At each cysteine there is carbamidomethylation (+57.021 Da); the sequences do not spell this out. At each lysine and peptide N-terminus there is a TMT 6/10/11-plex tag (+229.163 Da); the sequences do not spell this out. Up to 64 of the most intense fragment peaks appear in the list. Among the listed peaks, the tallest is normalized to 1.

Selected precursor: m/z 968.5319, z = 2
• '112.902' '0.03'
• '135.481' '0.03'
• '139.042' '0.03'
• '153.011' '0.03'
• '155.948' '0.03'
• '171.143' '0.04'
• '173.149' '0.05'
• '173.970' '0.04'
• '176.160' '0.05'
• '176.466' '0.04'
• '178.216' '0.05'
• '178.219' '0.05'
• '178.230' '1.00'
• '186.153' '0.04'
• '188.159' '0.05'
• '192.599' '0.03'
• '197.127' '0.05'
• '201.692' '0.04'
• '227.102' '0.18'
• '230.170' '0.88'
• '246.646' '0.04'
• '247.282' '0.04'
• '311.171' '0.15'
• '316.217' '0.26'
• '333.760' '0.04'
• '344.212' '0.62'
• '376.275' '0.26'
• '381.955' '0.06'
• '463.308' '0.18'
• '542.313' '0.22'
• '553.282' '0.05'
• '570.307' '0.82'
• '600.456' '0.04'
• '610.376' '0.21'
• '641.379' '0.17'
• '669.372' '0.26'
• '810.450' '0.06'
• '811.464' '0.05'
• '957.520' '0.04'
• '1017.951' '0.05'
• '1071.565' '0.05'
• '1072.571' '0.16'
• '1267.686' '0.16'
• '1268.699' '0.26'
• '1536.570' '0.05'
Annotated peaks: tag ion 230.170, b3 570.307, b1 344.212, b4 669.372, a1 316.217, y1 376.275, a3 542.313, y3 610.376, y2 463.308, int(PE) 227.102, a4 641.379, y9 1267.686, int(PVN) 311.171, y5 810.450, y7 1071.565, int(VP) 197.127, b3-NH3 553.282, y6 957.520
Sequence: NPEVPVNFAEFSK
Chance of being right: 0.99
Other candidates: none found
Order not shown by the fragments: P2-E3, P5-V6, A9-E10

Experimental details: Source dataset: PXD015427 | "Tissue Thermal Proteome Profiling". Species: Rattus norvegicus. The digestion used trypsin. Instrument: Q Exactive (fragmentation by HCD).